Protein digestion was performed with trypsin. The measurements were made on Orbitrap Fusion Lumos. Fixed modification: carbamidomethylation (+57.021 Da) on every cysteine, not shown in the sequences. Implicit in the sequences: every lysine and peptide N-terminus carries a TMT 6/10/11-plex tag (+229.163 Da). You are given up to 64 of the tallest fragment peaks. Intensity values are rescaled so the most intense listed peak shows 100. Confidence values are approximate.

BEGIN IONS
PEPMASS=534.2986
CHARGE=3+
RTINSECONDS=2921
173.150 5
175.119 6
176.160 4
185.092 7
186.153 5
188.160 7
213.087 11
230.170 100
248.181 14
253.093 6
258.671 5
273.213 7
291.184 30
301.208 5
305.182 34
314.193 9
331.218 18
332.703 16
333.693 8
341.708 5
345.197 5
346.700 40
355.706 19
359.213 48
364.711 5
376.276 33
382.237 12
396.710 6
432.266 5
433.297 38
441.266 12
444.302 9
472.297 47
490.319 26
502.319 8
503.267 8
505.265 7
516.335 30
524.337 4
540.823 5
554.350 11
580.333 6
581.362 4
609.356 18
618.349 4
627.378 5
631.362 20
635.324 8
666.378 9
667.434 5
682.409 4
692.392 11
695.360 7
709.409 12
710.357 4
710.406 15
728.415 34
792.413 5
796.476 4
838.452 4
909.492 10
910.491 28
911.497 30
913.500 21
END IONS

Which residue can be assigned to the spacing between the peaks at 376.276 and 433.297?
Measured gap 57.021 versus residue mass 57.021: a match to glycine (G).

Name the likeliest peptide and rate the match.
EIHTVPDM[Oxidation]GK (confident, 99%)

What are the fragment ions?
376.28 (y1); 433.30 (y2); 580.33 (y3); 695.36 (y4); 792.41 (y5); 396.71 (y5++); 359.21 (b1); 472.30 (b2); 609.36 (b3); 305.18 (b3++); 710.41 (b4); 355.71 (b4++); 516.34 (y3-CH4SO); 631.36 (y4-CH4SO); 728.42 (y5-CH4SO); 364.71 (y5-CH4SO++); 692.39 (b4-H2O); 346.70 (b4-H2O++); 331.22 (a1); 444.30 (a2); 581.36 (a3); 682.41 (a4); 230.17 (intact tag)